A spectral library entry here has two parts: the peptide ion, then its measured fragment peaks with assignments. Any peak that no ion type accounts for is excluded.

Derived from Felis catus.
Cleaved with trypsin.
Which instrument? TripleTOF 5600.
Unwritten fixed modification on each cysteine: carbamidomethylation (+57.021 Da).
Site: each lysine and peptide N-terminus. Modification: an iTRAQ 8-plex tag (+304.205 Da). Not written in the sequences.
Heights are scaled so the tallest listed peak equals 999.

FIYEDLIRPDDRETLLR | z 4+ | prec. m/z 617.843
136.077 731 imm(Y)
175.121 721 y1
265.118 110 int. YE-CO
271.176 145 y2-NH3
293.114 146 int. YE
305.215 228 whole tag
401.282 140 y3
424.290 308 a1
452.281 950 b1
502.340 221 y4
565.365 368 b2
631.387 263 y5
728.426 117 b3
787.476 353 y6
885.486 135 y7-NH3
902.510 999 y7
972.510 196 b5
1097.566 120 y9-NH3
1114.598 125 y9
1366.750 120 y11-NH3
1479.812 125 y12-NH3
1496.866 98 y12
Match confidence: 0.99

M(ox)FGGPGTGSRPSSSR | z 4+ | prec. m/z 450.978
158.092 134 y1-NH3
175.118 200 y1
245.126 49 y2-NH3
256.129 54 int. PGT
305.212 999 whole tag
417.216 66 y8++
459.234 66 y9-NH3++
467.738 63 y9++
515.251 61 y5-H2O
516.233 94 y5-NH3
533.267 522 y5
536.265 59 y11-NH3++
713.347 59 b4
759.371 102 y7-NH3
816.389 280 y8-NH3
917.431 51 y9-NH3
973.471 107 y10-H2O
974.453 122 y10-NH3
991.495 341 y10
1088.546 166 y11
1145.552 130 y12
1202.580 129 y13
Match confidence: 0.99

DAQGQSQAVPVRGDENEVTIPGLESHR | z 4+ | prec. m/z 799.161
155.081 69 int. PG
175.120 154 y1
398.210 254 y7++
420.234 156 b1
491.282 120 b2
528.252 103 y4
619.334 279 b3
641.349 78 y5
676.367 67 b4
762.403 109 b12-H2O++
778.382 61 y7-NH3
795.407 999 y7
804.423 143 b5
891.447 56 b6
908.487 106 y8
1003.022 55 y18++
1009.540 162 y9
1043.504 152 b17++
1043.530 157 y19-H2O++
1079.537 195 y20-NH3++
1090.531 286 b8
1093.050 57 b18++
1189.604 124 b9
1956.975 150 b16
2268.125 244 b19-H2O
2286.166 99 b19
Match confidence: 0.99